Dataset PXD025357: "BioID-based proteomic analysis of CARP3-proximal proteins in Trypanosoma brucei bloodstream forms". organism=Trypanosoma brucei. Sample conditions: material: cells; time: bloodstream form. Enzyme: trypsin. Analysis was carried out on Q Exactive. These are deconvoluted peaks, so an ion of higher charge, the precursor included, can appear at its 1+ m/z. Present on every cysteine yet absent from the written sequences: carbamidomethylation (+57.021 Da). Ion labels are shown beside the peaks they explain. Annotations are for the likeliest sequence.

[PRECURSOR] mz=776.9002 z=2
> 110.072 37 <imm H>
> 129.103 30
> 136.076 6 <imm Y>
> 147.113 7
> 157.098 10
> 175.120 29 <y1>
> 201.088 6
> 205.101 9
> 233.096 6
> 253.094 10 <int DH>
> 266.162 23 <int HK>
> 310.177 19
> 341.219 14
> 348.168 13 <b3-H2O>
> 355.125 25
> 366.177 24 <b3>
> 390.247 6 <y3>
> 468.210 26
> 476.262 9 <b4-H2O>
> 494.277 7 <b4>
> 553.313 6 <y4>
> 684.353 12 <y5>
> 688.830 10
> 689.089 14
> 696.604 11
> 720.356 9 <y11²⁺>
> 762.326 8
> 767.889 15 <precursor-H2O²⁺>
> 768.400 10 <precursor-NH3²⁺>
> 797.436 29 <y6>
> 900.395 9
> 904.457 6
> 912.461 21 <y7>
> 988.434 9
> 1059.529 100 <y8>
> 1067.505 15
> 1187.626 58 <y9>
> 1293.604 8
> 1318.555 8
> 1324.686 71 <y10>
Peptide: IDHKFDLMYSKR
Confidence: 99%
Mods: none; Mass error: -0.6 ppm; Share of listed intensity explained: 66%; Bond coverage: 10 of 11; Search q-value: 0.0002; Species: Trypanosoma brucei; Measured neutral mass: 1551.786 Da; Order not fixed by the main ion series: S10-K11